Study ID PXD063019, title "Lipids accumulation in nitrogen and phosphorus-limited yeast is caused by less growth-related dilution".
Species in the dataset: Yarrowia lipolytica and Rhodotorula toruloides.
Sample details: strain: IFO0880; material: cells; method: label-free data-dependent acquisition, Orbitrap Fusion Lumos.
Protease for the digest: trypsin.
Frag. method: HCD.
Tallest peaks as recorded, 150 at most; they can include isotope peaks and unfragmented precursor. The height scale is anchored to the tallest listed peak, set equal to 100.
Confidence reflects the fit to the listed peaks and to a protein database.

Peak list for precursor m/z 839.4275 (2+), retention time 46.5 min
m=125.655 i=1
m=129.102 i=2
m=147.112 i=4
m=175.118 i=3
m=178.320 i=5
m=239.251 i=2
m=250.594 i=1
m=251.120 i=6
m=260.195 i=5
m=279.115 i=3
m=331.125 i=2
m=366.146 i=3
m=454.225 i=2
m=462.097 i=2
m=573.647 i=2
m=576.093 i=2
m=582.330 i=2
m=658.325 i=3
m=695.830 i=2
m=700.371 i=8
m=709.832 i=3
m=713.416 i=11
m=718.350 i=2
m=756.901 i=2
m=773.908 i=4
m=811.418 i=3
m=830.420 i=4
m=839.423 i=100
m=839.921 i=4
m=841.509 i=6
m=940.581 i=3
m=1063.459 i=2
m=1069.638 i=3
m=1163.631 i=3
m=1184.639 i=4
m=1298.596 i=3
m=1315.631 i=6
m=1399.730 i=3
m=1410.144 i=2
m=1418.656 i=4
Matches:
1. MFSQDEVKPGEAVIK	99%
Mods: none
Elemental formula: C74H120N18O24S
Precursor error: -2.3 ppm
Bond coverage: 9 of 14
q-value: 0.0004
Order taken from the database: D5-E6, P9-V13
Fragment annotation:
y1 147.112
y2 260.195
y7 713.416
y8 841.509
y9 940.581
y11 1184.639
y13 1399.730
y13^2 700.371
y14^2 773.908
b2 279.115
b3 366.146
b13 1418.656
b13^2 709.832
y1-18 129.102
a2 251.120
prec-18^2 830.420
prec^2 839.423
int(SQD) 331.125
int(PGEAV) 454.225
prec^2 iso1 839.921